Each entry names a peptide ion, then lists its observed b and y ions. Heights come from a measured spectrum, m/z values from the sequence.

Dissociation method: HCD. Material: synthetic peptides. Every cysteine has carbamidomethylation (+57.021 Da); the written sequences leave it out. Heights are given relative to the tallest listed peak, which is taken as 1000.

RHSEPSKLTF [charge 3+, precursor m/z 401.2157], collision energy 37
147.59;637 (b2²⁺)
166.09;505 (y1)
191.10;419 (b3²⁺)
255.62;144 (b4²⁺)
267.13;184 (y2)
294.17;1000 (b2)
304.15;73 (b5²⁺)
346.70;73 (y6²⁺)
347.67;15 (b6²⁺)
380.22;38 (y3)
381.20;423 (b3)
411.71;14 (b7²⁺)
468.26;34 (b8²⁺)
508.31;70 (y4)
510.24;482 (b4)
595.34;105 (y5)
607.29;21 (b5)
692.40;60 (y6)
694.33;208 (b6)
822.42;68 (b7)

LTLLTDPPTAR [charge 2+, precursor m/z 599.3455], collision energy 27
175.12;8 (y1)
215.14;133 (b2)
246.16;3 (y2)
271.16;24 (y5²⁺)
328.22;156 (b3)
328.67;2 (y6²⁺)
347.20;3 (y3)
379.20;9 (y7²⁺)
435.74;14 (y8²⁺)
441.31;58 (b4)
444.26;25 (y4)
492.28;27 (y9²⁺)
541.31;1000 (y5)
542.80;9 (y10²⁺)
656.34;128 (y6)
757.38;322 (y7)
870.47;180 (y8)
983.55;107 (y9)
1084.60;14 (y10)

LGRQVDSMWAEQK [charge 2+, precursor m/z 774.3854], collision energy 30
147.11;272 (y1)
275.17;461 (y2)
327.21;88 (b3)
404.21;125 (y3)
444.22;70 (b8²⁺)
475.25;260 (y4)
537.26;193 (b9²⁺)
547.25;106 (y9²⁺)
554.34;88 (b5)
572.78;152 (b10²⁺)
661.33;135 (y5)
669.37;679 (b6)
701.33;120 (b12²⁺)
756.40;358 (b7)
879.40;364 (y7)
887.44;522 (b8)
994.43;111 (y8)
1073.52;494 (b9)
1144.56;422 (b10)
1273.60;1000 (b11)
1401.66;369 (b12)

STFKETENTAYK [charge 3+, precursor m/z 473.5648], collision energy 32
147.11;725 (y1)
189.09;580 (b2)
232.63;20 (b4²⁺)
241.63;20 (y4²⁺)
310.18;1000 (y2)
336.16;31 (b3)
381.21;570 (y3)
464.25;108 (b4)
482.26;489 (y4)
542.27;448 (y9²⁺)
593.29;170 (b5)
596.30;633 (y5)
615.80;269 (y10²⁺)
666.33;84 (y11²⁺)
694.34;160 (b6)
725.35;180 (y6)
823.38;94 (b7)
826.39;421 (y7)
937.43;325 (b8)
955.44;706 (y8)
1083.53;98 (y9)

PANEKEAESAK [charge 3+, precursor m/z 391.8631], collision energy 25
147.11;221 (y1)
169.10;68 (b2)
283.14;52 (b3)
305.18;160 (y3)
335.16;190 (b6²⁺)
370.68;48 (b7²⁺)
412.18;90 (b4)
434.22;51 (y4)
503.25;264 (y9²⁺)
505.26;308 (y5)
538.76;1000 (y10²⁺)
634.30;295 (y6)

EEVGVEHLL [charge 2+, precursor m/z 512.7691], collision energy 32
132.10;53 (y1)
245.19;53 (y2)
259.09;549 (b2)
305.68;17 (y5²⁺)
334.19;18 (y6²⁺)
358.16;21 (b3)
382.24;374 (y3)
383.73;98 (y7²⁺)
415.18;14 (b4)
511.29;327 (y4)
514.25;5 (b5)
610.36;143 (y5)
667.38;1000 (y6)
766.45;299 (y7)
780.35;16 (b7)
893.44;5 (b8)
895.49;11 (y8)

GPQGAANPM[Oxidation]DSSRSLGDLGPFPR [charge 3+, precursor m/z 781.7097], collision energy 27
155.08;153 (b2)
283.14;172 (b3)
340.16;124 (b4)
411.20;127 (b5)
482.24;85 (b6)
573.31;44 (y5)
596.28;96 (b7)
651.35;48 (y12²⁺)
686.40;198 (y6)
694.87;156 (y13²⁺)
829.37;86 (b17²⁺)
874.43;716 (y16²⁺)
931.45;388 (y17²⁺)
966.97;639 (y18²⁺)
1002.48;263 (y19²⁺)
1030.99;1000 (y20²⁺)
1095.02;220 (y21²⁺)

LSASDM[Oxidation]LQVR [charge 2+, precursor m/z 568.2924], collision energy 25
175.12;399 (y1)
201.12;607 (b2)
272.16;73 (b3)
274.19;271 (y2)
331.69;27 (y5²⁺)
359.19;109 (b4)
389.20;82 (y6²⁺)
402.25;303 (y3)
432.72;291 (y7²⁺)
468.23;824 (y8²⁺)
474.22;79 (b5)
511.75;650 (y9²⁺)
515.33;263 (y4)
621.25;46 (b6)
662.37;313 (y5)
734.34;44 (b7)
777.39;492 (y6)
862.40;43 (b8)
864.42;1000 (y7)
935.46;997 (y8)
961.47;59 (b9)
1022.49;752 (y9)

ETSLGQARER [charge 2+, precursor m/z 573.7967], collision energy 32
175.12;406 (y1)
231.10;103 (b2)
304.16;103 (y2)
318.13;138 (b3)
358.69;93 (y6²⁺)
415.24;91 (y7²⁺)
458.75;152 (y8²⁺)
460.26;44 (y3)
509.28;1000 (y9²⁺)
531.30;52 (y4)
659.36;68 (y5)
716.38;225 (y6)
829.46;59 (y7)
843.43;78 (b8)
916.50;58 (y8)
972.47;226 (b9)

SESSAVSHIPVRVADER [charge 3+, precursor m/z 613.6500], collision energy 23
175.12;32 (y1)
217.08;201 (b2)
304.11;48 (b3)
304.16;619 (y2)
462.18;45 (b5)
471.26;90 (y8²⁺)
527.80;50 (y9²⁺)
561.25;29 (b6)
596.33;134 (y10²⁺)
639.85;317 (y11²⁺)
648.28;7 (b7)
689.38;302 (y12²⁺)
724.90;149 (y13²⁺)
768.39;1000 (b15²⁺)
785.34;11 (b8)
811.93;618 (y15²⁺)
832.92;32 (b16²⁺)
898.43;48 (b9)

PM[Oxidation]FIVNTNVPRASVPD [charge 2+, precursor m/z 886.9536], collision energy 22
231.10;418 (y2)
245.10;178 (b2)
330.17;46 (y3)
392.16;120 (b3)
488.24;6 (y5)
505.25;199 (b4)
604.32;171 (b5)
643.34;11 (b11²⁺)
644.34;19 (y6)
678.86;32 (b12²⁺)
718.36;70 (b6)
722.37;127 (b13²⁺)
741.39;458 (y7)
764.91;14 (y14²⁺)
771.91;1000 (b14²⁺)
819.41;28 (b7)
820.43;61 (b15²⁺)
838.43;10 (y15²⁺)
840.46;65 (y8)
933.45;47 (b8)
954.50;78 (y9)
1032.52;197 (b9)
1055.55;84 (y10)
1169.59;219 (y11)
1268.66;171 (y12)
1285.67;6 (b11)
1381.74;44 (y13)
1443.74;19 (b13)
1528.81;81 (y14)
1542.81;119 (b14)